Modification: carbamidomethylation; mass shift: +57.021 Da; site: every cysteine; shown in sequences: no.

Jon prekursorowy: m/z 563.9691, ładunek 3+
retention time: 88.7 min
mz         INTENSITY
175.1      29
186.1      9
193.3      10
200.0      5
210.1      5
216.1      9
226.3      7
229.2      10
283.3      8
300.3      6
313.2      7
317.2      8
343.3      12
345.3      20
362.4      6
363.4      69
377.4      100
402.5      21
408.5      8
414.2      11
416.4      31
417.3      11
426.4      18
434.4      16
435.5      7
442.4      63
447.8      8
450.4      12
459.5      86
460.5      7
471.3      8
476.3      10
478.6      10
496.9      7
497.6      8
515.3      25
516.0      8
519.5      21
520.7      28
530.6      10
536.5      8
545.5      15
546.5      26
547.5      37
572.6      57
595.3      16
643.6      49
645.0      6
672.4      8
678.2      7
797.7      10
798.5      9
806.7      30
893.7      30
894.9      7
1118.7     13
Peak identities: 402.5: y4, 459.5: y5, 572.6: y6, 643.6: y7, 806.7: y8, 893.7: y9, 496.9: y10++, 229.2: b2, 343.3: b3, 442.4: b4, 797.7: b7, 1118.7: b10, 645.0: b12++, 460.5: y5 isotope, 894.9: y9 isotope
Best hit: [Carbamyl]-GQNVQQVSYAIGALAK (85%) or something else (15%)
Mods: carbamylation on the N-terminus
Formula: C73H120N22O24
Theoretical neutral mass: 1688.8846 Da
Precursor error: +0.5 ppm
Intensity explained: 38%
Cleavages seen: 10 of 15
Source protein: Myosin-7 (Myh7, Q91Z83)
Organism: Mus musculus
Observed mass: 1688.885 Da

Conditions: Taxonomy: Mus musculus. Digestion: trypsin. Mass spectrometer: LTQ Orbitrap Elite. Fragmentation method: CID. Fragment tolerance: 0.5 m/z.